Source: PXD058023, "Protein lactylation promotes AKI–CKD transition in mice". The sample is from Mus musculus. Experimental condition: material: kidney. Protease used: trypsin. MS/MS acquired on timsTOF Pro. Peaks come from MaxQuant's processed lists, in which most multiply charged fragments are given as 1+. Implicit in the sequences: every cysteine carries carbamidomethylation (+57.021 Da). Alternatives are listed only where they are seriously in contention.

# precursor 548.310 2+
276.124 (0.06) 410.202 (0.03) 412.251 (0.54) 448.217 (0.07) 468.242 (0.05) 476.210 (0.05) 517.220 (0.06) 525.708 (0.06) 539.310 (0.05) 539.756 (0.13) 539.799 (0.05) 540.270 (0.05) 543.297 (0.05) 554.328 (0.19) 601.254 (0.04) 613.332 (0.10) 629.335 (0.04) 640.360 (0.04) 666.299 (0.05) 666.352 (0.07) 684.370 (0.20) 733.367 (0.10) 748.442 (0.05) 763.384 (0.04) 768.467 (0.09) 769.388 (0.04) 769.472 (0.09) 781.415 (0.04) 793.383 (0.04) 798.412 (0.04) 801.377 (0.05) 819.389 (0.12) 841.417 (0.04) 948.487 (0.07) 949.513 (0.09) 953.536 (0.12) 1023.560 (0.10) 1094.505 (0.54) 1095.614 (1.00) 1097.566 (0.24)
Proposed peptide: AAGQK[hydroxyisobutyryl]AAPPAK
Confidence in the match: high
Cleavages seen: 7 of 10
Peaks accounted for: 1095.614 prec, 412.251 y4, 684.370 b7, 554.328 y6, 953.536 y9, 613.332 b6, 768.467 y7, 949.513 b10, 666.352 b7-H2O, 539.799 prec-NH3++, 539.310 prec-H2O++, 781.415 b8